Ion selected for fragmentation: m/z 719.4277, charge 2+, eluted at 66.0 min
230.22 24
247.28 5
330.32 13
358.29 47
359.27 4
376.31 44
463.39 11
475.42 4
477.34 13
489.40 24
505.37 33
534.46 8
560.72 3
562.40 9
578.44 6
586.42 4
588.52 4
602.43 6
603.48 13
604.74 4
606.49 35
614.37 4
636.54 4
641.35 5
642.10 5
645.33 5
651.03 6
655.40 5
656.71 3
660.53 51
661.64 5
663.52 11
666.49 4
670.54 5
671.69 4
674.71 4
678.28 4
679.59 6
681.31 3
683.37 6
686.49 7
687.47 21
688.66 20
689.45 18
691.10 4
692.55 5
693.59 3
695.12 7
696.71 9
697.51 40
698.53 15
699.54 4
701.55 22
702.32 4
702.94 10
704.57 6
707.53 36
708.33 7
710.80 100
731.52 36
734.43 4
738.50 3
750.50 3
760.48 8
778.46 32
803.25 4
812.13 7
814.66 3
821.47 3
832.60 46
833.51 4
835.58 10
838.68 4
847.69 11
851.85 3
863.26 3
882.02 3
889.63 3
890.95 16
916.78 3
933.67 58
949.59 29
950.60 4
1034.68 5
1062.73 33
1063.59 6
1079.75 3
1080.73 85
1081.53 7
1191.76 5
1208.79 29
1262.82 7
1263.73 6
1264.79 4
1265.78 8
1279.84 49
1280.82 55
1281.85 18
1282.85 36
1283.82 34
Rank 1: [TMT6plex]-QFTTAGNLK[TMT6plex] (almost certain)
Modified residues: a TMT 6/10/11-plex tag on the N-terminus and a TMT 6/10/11-plex tag on K9
Elemental formula: C59[13C]8H110N14[15N]2O18
Share of listed intensity explained: 53%
From protein: Zinc finger protein 410 (ZNF410, Q86VK4)
Taxon: Homo sapiens
Peak labels: 710.80 precursor-H2O++; 1080.73 y8+; 933.67 y7+; 660.53 y4+; 358.29 b1+; 832.60 y6+; 376.31 y1+; 731.52 y5+; 707.53 b4+; 606.49 b3+; 505.37 b2+; 1062.73 b8+; 778.46 b5+; 949.59 b7+; 489.40 y2+; 330.32 a1+; 603.48 y3+; 477.34 a2+; 835.58 b6+; 760.48 b5-H2O+; 1081.53 y8+ isotope; 578.44 a3+; 1034.68 a8+; 661.64 y4+ isotope; 586.42 y3-NH3+; 833.51 y6+ isotope; 950.60 b7+ isotope; 588.52 b3-H2O+; 750.50 a5+; 814.66 y6-H2O+

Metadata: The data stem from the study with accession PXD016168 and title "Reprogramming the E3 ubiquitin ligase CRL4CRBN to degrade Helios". Taxon: Homo sapiens. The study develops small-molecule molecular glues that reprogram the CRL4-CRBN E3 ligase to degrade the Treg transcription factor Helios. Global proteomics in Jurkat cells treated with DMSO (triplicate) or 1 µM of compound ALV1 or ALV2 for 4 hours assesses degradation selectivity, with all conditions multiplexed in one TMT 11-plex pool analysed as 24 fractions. Recorded for this sample: run type: fraction series; strain: Jurkat; material: cells; health: T-cell acute lymphoblastic leukemia cell line; time: 4 hours; tmt channels: vehicle (DMSO) x3, ALV1 1 µM, ALV2 1 µM; fraction: 18. Digest: trypsin. Measured on Orbitrap Fusion Lumos (CID). Low-resolution MS/MS; allow 0.5 m/z on fragment masses.